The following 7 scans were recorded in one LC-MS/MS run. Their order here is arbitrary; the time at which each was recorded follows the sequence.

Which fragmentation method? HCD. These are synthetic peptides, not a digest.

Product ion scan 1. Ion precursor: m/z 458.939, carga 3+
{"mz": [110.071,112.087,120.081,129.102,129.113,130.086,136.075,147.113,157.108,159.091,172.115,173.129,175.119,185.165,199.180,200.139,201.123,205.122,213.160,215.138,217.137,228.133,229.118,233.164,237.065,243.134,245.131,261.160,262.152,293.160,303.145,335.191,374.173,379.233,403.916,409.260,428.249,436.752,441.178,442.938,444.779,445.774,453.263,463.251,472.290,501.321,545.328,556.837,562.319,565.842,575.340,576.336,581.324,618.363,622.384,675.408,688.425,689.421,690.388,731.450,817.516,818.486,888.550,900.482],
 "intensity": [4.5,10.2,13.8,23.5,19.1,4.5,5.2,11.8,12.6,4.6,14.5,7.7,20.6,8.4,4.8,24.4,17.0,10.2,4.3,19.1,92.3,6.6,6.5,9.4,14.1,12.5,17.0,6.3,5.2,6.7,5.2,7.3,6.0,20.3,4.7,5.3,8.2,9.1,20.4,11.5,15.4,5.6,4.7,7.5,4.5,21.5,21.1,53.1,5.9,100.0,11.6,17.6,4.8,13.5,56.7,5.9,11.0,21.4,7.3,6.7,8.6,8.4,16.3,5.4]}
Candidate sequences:
1. MIEIAKLLQSTK, near certain, 99%
Annotation: 565.84 is y10++, 217.14 is a2, 622.38 is y11++, 556.84 is y10-H2O++, 200.14 is int(AK), 129.10 is y1-H2O, 501.32 is y9++, 689.42 is y6, 215.14 is int(IE-CO), 576.34 is y5, 245.13 is b2, 888.55 is y8, 444.78 is y8++, 243.13 is int(IE), 147.11 is y1, 817.52 is y7, 463.25 is y4, 335.19 is y3, 374.17 is b3, 409.26 is y7++, 453.26 is precursor-NH3+++, 130.09 is y1-NH3
Recorded at 45.6 min

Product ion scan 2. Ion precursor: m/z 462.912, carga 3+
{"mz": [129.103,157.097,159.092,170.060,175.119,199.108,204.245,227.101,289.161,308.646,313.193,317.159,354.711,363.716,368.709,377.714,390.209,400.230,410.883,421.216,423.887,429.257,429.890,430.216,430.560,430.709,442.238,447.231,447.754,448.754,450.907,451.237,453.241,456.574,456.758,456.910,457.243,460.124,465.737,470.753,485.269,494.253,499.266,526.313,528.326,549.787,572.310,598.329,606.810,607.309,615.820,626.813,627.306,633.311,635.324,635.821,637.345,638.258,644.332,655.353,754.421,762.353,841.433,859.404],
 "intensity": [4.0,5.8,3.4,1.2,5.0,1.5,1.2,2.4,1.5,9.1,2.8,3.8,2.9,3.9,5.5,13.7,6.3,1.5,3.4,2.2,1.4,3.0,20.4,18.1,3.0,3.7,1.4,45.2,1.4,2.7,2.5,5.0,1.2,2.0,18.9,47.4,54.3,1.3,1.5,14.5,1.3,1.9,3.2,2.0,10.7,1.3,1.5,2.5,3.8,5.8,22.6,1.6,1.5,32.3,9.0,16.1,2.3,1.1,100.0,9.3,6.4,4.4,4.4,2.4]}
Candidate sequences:
1. VGSRKPEWGTNR, near certain, 99%
Annotation: 644.33 is y11++, 457.24 is precursor-NH3+++, 456.91 is precursor-H2O+++, 447.23 is y4, 633.31 is y5, 615.82 is y10++, 429.89 is y11+++, 635.82 is y11-NH3++, 470.75 is b8++, 377.71 is b7++, 528.33 is b5, 308.65 is y5-NH3++, 635.32 is y11-H2O++, 754.42 is b7, 390.21 is y3, 157.10 is b2, 607.31 is y10-NH3++, 368.71 is b7-H2O++, 175.12 is y1, 762.35 is y6, 129.10 is a2, 317.16 is y5++, 606.81 is b11++, 410.88 is y10+++, 159.09 is Imm-W, 499.27 is b9++, 429.26 is int(GSRK), 313.19 is b6++, 859.40 is y7, 227.10 is int(PE), 494.25 is y8++, 289.16 is y2, 400.23 is b4, 199.11 is int(PE-CO), 572.31 is y9++, 549.79 is b10++
Recorded at 13.8 min

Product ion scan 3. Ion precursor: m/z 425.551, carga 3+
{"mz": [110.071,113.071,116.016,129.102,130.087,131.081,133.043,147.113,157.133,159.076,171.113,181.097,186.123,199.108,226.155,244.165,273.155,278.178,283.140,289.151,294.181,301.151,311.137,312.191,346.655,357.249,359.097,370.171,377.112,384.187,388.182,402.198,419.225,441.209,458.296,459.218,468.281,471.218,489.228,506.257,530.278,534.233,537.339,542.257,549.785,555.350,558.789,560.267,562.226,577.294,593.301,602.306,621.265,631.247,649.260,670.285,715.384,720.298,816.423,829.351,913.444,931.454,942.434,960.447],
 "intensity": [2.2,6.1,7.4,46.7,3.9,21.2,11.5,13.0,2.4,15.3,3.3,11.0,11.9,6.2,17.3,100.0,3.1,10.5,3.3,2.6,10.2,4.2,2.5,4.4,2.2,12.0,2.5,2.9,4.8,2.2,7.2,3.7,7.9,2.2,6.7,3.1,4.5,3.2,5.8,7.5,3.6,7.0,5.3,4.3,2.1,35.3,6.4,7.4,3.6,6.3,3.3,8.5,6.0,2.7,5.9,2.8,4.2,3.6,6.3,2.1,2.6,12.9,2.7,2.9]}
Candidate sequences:
1. ASGKDTC[Carbamidomethyl]PTLPK, near certain, 99%
Annotation: 244.17 is y2, 129.10 is y1-H2O, 555.35 is y5, 131.08 is a2, 226.16 is y2-H2O, 159.08 is b2, 147.11 is y1, 931.45 is y8, 357.25 is y3, 186.12 is int(GK), 133.04 is Imm-C(cam), 181.10 is int(PT-H2O), 278.18 is y5++, 294.18 is int(PTL-H2O), 602.31 is y11++, 560.27 is b6, 388.18 is int(SGKD), 458.30 is y4, 558.79 is y10++, 816.42 is y7, 199.11 is int(PT), 537.34 is y5-H2O, 377.11 is int(DTC[Carbamidomethyl]), 312.19 is int(PTL), 542.26 is b6-H2O, 715.38 is y6, 301.15 is int(GKD), 130.09 is y1-NH3, 402.20 is int(GKDT), 530.28 is y9++, 720.30 is b7, 171.11 is int(PT-CO), 593.30 is y11-H2O++, 273.16 is int(SGK), 459.22 is b5, 913.44 is y8-H2O, 441.21 is b5-H2O, 549.79 is y10-H2O++
Recorded at 17.9 min

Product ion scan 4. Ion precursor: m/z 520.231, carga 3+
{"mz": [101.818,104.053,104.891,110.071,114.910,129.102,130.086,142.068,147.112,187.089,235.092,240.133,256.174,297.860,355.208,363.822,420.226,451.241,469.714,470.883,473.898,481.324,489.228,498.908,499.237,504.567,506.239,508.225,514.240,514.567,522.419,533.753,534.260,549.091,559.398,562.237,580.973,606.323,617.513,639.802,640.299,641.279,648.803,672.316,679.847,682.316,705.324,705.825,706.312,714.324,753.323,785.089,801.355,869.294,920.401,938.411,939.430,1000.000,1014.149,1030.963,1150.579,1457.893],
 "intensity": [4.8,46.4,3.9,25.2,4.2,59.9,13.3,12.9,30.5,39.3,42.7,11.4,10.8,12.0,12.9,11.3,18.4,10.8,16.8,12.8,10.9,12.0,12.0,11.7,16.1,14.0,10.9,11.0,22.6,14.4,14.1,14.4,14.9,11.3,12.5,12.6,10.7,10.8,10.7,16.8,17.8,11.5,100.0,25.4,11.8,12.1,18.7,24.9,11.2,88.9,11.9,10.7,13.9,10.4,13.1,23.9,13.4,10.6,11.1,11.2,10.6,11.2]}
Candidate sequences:
1. MMTEKHEDHC[Carbamidomethyl]LK, near certain, 99%
Annotation: 648.80 is y10++, 714.32 is y11++, 129.10 is y1-H2O, 104.05 is Imm-M, 235.09 is a2, 147.11 is y1, 672.32 is y5, 110.07 is Imm-H, 705.83 is y11-H2O++ M+1, 938.41 is y7, 705.32 is y11-H2O++, 420.23 is y3, 640.30 is y10-NH3++, 639.80 is y10-H2O++, 469.71 is y7++, 533.75 is y8++, 801.36 is y6, 130.09 is y1-NH3, 920.40 is y7-H2O
Recorded at 12.0 min

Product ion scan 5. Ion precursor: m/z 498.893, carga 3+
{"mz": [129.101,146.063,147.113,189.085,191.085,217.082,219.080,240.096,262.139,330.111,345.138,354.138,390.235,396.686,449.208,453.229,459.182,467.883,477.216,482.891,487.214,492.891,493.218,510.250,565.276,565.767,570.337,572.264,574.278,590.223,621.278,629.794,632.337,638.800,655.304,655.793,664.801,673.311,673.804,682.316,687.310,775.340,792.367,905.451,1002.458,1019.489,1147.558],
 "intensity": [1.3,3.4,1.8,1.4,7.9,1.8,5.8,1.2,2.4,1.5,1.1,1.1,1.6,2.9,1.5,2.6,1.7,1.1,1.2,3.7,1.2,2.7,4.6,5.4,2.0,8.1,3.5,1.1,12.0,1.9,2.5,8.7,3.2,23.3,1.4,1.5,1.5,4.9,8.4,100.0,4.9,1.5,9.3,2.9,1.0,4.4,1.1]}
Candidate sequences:
1. MSEQNIC[Carbamidomethyl]NQKDK, near certain, 99%
Annotation: 682.32 is y11++, 638.80 is y10++, 574.28 is y9++, 792.37 is y6, 629.79 is y10-H2O++, 673.80 is y11-NH3++, 565.77 is y9-NH3++, 191.09 is a2, 219.08 is b2, 510.25 is y8++, 673.31 is y11-H2O++, 493.22 is precursor-NH3+++, 1019.49 is y8, 632.34 is y5, 905.45 is y7, 396.69 is y6++, 492.89 is precursor-H2O+++, 453.23 is y7++, 262.14 is y2, 565.28 is y9-H2O++, 590.22 is b5, 217.08 is int(SE), 147.11 is y1, 459.18 is int(SEQN), 390.24 is y3, 330.11 is b3-H2O, 775.34 is y6-NH3, 189.09 is int(SE-CO), 129.10 is y1-H2O, 345.14 is int(SEQ), 1147.56 is y9, 1002.46 is y8-NH3
Recorded at 13.8 min

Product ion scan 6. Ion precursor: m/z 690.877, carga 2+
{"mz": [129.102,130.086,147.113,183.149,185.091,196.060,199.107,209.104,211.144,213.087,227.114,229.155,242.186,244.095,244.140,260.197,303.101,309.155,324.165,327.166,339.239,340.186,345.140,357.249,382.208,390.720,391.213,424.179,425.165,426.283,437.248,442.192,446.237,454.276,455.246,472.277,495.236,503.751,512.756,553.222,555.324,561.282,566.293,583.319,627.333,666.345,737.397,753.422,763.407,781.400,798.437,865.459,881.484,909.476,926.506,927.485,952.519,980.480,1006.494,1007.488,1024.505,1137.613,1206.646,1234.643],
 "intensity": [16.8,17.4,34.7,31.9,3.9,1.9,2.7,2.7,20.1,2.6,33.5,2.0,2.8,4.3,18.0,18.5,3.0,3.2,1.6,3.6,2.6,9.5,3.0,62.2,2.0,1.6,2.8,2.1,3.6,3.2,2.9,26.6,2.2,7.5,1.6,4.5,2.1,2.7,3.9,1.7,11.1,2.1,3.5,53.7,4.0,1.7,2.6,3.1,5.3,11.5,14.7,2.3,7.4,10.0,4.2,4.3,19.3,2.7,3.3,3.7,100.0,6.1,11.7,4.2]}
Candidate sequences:
1. SRPLEPTQDPLK, near certain, 99%
Annotation: 1024.51 is b9, 357.25 is y3, 583.32 is b5, 147.11 is y1, 227.11 is b2-NH3, 183.15 is int(PL-CO), 442.19 is int(PTQD), 211.14 is int(PL), 260.20 is y2, 244.14 is b2, 130.09 is y1-NH3, 129.10 is y1-H2O, 798.44 is y7, 1206.65 is a11, 555.32 is a5, 909.48 is b8, 340.19 is int(PLE), 454.28 is b4, 881.48 is a8, 1137.61 is y10, 763.41 is b7-H2O, 472.28 is y4, 927.49 is y8, 1234.64 is b11, 512.76 is b9++, 185.09 is int(DP-CO), 327.17 is int(PTQ), 566.29 is b5-NH3, 1006.49 is b9-H2O, 426.28 is a4, 309.16 is int(PTQ-H2O), 345.14 is int(TQD), 437.25 is b4-NH3, 391.21 is b7++, 242.19 is y2-H2O, 199.11 is int(PT), 503.75 is b9-H2O++, 339.24 is y3-H2O, 213.09 is int(DP), 446.24 is b8-H2O++, 561.28 is b10++, 382.21 is b7-H2O++, 666.35 is int(PLEPTQ), 455.25 is b8++, 324.17 is b3-NH3, 390.72 is y7-H2O++
Recorded at 24.6 min

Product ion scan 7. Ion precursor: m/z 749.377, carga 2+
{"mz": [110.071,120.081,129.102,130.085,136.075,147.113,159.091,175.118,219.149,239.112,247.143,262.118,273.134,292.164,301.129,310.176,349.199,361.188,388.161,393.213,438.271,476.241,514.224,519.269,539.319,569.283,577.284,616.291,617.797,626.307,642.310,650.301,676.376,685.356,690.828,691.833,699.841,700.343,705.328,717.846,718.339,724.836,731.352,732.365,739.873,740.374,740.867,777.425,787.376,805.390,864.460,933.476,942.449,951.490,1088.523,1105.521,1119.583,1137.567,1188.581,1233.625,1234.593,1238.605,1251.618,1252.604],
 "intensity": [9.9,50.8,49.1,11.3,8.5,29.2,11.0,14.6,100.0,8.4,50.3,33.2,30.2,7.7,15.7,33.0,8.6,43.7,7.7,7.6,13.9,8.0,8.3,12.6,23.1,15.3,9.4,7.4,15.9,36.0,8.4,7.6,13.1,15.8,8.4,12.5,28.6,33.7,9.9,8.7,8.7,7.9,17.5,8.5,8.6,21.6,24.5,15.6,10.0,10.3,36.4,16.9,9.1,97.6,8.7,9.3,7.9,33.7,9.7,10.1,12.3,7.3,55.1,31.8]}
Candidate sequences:
1. VFNWSSTHTKYK, near certain, 99%
Annotation: 219.15 is a2, 951.49 is y8, 1251.62 is y10, 120.08 is Imm-F, 247.14 is b2, 129.10 is y1-H2O, 361.19 is b3, 864.46 is y7, 626.31 is y10++, 700.34 is y11++ M+1, 1137.57 is y9, 262.12 is int(FN), 310.18 is y2, 273.13 is int(NW-CO), 147.11 is y1, 699.84 is y11++, 740.87 is precursor-NH3++, 539.32 is y4, 740.37 is precursor-H2O++, 933.48 is y8-H2O, 617.80 is y10-NH3++, 301.13 is int(NW), 777.43 is y6, 569.28 is y9++, 438.27 is y3, 676.38 is y5, 1234.59 is y10-NH3, 130.09 is y1-NH3, 159.09 is Imm-W, 110.07 is Imm-H, 1188.58 is b10, 136.08 is Imm-Y, 239.11 is int(TH), 292.16 is y2-H2O, 388.16 is int(NWS), 393.21 is int(TKY), 616.29 is b5-H2O
Recorded at 23.4 min